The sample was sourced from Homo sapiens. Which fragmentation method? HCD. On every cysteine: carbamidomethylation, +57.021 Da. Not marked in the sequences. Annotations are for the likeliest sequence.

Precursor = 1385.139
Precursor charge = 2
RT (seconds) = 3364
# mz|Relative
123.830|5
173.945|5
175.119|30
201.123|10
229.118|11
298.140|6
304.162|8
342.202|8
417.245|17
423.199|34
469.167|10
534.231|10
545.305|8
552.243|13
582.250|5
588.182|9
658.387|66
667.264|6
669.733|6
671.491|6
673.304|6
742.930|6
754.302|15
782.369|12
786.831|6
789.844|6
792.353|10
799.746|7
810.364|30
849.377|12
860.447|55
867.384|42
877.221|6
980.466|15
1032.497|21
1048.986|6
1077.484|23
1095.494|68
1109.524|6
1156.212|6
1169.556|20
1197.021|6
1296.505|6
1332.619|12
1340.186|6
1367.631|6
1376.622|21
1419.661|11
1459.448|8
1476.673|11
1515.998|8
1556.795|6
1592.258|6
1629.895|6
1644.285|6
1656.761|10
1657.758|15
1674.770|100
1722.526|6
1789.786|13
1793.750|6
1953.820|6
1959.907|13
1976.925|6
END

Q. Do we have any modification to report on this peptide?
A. No, none to report.

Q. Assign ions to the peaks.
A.
y1 175.119
a2 201.123
b2 229.118
y2 304.162
b3 342.202
y3 417.245
int. HGID 423.199
int. SDEH 469.167
y4 545.305
y5 658.387
b6 673.304
a7 782.369
b7-H2O 792.353
b7 810.364
b8-H2O 849.377
y7 860.447
b8 867.384
b9 980.466
y9 1032.497
y19++ 1048.986
b10-H2O 1077.484
b10 1095.494
y10 1169.556
y11 1332.619
prec-NH3++ 1376.622
y12 1419.661
y13 1476.673
y15-H2O 1656.761
y15-NH3 1657.758
y15 1674.770
y16 1789.786
y18 1959.907

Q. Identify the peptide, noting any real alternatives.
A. EVISDEHGIDPTGSYHGDSDLQLER
Confidence: near certain